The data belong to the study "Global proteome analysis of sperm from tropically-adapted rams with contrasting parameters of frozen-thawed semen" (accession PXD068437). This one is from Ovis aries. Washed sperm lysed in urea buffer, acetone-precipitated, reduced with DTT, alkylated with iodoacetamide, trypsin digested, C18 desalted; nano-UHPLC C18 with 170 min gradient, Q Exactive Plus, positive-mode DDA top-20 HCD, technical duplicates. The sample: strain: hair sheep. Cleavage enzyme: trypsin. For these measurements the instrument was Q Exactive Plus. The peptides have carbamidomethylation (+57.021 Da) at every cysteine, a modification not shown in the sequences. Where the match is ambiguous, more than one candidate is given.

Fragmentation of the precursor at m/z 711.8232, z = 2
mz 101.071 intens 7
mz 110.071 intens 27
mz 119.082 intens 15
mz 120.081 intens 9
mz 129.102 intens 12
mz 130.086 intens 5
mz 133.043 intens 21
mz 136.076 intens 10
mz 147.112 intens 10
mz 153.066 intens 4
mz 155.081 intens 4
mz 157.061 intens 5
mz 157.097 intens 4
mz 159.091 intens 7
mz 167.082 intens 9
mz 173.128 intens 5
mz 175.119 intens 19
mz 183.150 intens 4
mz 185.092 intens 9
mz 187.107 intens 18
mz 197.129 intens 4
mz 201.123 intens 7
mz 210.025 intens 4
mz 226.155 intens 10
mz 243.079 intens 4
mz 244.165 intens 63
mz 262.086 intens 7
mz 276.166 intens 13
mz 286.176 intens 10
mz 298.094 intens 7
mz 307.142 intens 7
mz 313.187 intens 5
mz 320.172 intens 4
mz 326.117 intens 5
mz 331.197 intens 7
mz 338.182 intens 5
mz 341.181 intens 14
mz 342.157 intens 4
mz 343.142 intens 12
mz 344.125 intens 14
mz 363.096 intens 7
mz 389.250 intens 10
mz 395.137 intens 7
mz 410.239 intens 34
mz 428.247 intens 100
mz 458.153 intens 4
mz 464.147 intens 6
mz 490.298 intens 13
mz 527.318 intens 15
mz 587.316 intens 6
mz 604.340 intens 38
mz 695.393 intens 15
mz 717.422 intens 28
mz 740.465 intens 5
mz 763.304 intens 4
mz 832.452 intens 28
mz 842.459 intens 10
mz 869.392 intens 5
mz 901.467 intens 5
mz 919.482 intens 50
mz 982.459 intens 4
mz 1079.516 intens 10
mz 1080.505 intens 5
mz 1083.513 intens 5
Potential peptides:
* (pyro)-QMTCSDINTLTR (confidence 0.99)
Theoretical neutral mass: 1421.6279 Da; Error: +2.8 ppm; Bonds covered: 10 of 11; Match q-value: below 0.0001; Taxon: Ovis aries; Precursor neutral mass: 1421.632 Da; Residues whose order the peaks leave open: Q1-M2
Fragment ions: 919.482 y8, 604.340 y5, 717.422 y6, 832.452 y7, 133.043 imm C(cam), 175.119 y1, 344.125 b3, 276.166 y2, 490.298 y4, 1079.516 y9, 389.250 y3, 363.096 CSD internal, 101.071 imm Q, 587.316 y5-NH3, 464.147 TCSD internal, 326.117 b3-H2O, 901.467 y8-H2O, 243.079 b2